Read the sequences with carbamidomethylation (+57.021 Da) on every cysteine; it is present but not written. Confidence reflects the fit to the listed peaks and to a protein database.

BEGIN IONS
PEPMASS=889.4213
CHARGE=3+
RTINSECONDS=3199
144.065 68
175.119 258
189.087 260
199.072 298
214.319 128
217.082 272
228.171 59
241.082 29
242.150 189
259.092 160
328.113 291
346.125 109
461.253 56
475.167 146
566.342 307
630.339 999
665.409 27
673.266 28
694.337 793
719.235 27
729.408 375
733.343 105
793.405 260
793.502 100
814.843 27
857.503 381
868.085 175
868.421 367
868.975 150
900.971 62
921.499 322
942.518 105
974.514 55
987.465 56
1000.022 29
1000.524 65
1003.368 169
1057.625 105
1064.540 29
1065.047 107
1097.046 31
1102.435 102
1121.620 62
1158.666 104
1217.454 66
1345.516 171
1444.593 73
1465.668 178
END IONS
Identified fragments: 175.119 [y1]; 189.087 [a2]; 199.072 [b2-H2O]; 217.082 [b2]; 228.171 [VK internal]; 241.082 [EE-H2O internal]; 259.092 [EE internal]; 328.113 [b3-H2O]; 346.125 [b3]; 461.253 [y7++]; 475.167 [b4]; 630.339 [y5-CH4SO]; 673.266 [b11++]; 694.337 [y5]; 719.235 [b6]; 729.408 [y6-CH4SO]; 793.405 [y6]; 814.843 [b14-H2O++]; 857.503 [y7-CH4SO]; 868.085 [parent-CH4SO+++]; 868.421 [parent-CH4SO+++ iso1]; 868.975 [y15-CH4SO++]; 900.971 [y15++]; 921.499 [y7]; 942.518 [y16-CH4SO++]; 974.514 [y16++]; 1003.368 [b8]; 1057.625 [y9-CH4SO]; 1102.435 [b9]; 1121.620 [y9]; 1158.666 [y10-CH4SO]; 1217.454 [b10]; 1345.516 [b11]; 1444.593 [b12]
Proposed sequence: DTEEEDFHVDQVTTVKVPM(+15.99)M(+15.99)KR
Confidence: very strong, 99%
PTMs: oxidation on M19 and oxidation on M20
Error: +2.1 ppm
Explained intensity: 83%
Backbone bonds with an ion: 15 of 21
Measured neutral mass: 2665.242 Da
Order not shown by the fragments: D1-T2, E5-D6, T14-V15, P18-K21

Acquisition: The sample material stems from Homo sapiens. Sample details: material: dental calculus (archaeological). Proteins were digested with trypsin. What were the spectra measured on? Q Exactive.